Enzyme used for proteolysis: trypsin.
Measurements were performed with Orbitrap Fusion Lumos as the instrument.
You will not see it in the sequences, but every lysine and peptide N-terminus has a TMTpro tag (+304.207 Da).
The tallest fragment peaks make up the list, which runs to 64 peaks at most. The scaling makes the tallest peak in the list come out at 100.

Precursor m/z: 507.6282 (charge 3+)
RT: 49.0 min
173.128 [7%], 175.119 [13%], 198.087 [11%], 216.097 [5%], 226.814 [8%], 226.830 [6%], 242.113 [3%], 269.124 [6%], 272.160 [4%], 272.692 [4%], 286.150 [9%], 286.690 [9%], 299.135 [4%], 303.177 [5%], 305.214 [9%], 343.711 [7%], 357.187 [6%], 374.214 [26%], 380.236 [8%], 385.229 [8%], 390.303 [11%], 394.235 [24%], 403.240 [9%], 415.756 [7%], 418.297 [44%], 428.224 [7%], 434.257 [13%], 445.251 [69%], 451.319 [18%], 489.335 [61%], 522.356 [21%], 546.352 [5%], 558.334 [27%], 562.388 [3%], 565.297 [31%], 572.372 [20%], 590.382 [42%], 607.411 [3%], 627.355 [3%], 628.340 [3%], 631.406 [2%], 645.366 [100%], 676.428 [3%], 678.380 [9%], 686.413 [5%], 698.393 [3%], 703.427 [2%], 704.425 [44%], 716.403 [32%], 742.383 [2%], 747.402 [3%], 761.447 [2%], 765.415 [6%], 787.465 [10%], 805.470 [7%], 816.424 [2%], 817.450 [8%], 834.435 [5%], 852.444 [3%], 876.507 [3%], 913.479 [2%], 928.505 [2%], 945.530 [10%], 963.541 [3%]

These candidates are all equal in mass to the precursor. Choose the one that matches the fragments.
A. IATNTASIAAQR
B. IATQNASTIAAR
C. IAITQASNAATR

A (IATNTASIAAQR). Matching b and y ions: 15 for A, 4 for B and 3 for C.

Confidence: almost certain
Assignments: 645.366 y6 | 445.251 y4 | 489.335 b2 | 418.297 b1 | 704.425 b4 | 590.382 b3 | 716.403 y7 | 558.334 y5 | 374.214 y3 | 572.372 b3-H2O | 175.119 y1 | 198.087 int. TN-H2O | 390.303 a1 | 787.465 b5-H2O | 945.530 b7-H2O | 286.150 y2-NH3 | 305.214 cleaved tag | 817.450 y8 | 428.224 y4-NH3 | 805.470 b5 | 357.187 y3-NH3 | 686.413 b4-H2O | 303.177 y2 | 216.097 int. TN | 272.160 int. ASI | 698.393 y7-H2O | 562.388 a3 | 627.355 y6-H2O | 963.541 b7 | 676.428 a4 | 628.340 y6-NH3 | 876.507 b6 | 913.479 y9-H2O